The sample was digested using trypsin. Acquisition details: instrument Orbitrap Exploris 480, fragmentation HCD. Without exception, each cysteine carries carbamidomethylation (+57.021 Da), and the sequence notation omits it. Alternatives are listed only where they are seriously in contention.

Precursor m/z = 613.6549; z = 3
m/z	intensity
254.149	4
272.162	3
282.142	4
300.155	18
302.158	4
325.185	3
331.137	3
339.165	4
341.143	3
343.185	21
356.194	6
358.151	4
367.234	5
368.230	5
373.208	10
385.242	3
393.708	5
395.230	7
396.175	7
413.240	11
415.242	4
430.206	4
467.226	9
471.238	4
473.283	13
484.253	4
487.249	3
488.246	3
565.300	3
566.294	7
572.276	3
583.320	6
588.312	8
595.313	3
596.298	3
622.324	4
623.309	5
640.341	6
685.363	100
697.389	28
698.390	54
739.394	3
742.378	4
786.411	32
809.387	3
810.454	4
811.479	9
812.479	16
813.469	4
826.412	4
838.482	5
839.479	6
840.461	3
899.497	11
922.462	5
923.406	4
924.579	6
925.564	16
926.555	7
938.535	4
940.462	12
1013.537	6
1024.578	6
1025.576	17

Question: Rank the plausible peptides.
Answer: QNLGAVGWNLTPDQVAR (0.99)

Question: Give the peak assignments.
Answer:
- 473.283: y4
- 588.312: y5
- 685.363: y6
- 343.185: y6++
- 786.411: y7
- 393.708: y7++
- 899.497: y8
- 1013.537: y9
- 356.194: b3
- 484.253: b5
- 583.320: b6
- 640.341: b7
- 826.412: b8
- 940.462: b9
- 339.165: b3-NH3
- 467.226: b5-NH3
- 566.294: b6-NH3
- 623.309: b7-NH3
- 809.387: b8-NH3
- 922.462: b9-H2O
- 341.143: internal PDQ
- 358.151: internal GWN
- 471.238: internal GWNL

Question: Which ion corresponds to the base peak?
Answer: m/z: 685.363 | Ion: y6 | Description: the last 6 residues (PDQVAR), charge 1+

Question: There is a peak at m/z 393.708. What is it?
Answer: m/z 393.708 represents y7++, namely the last 7 residues (TPDQVAR), charge 2+.

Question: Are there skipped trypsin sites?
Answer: No site was missed.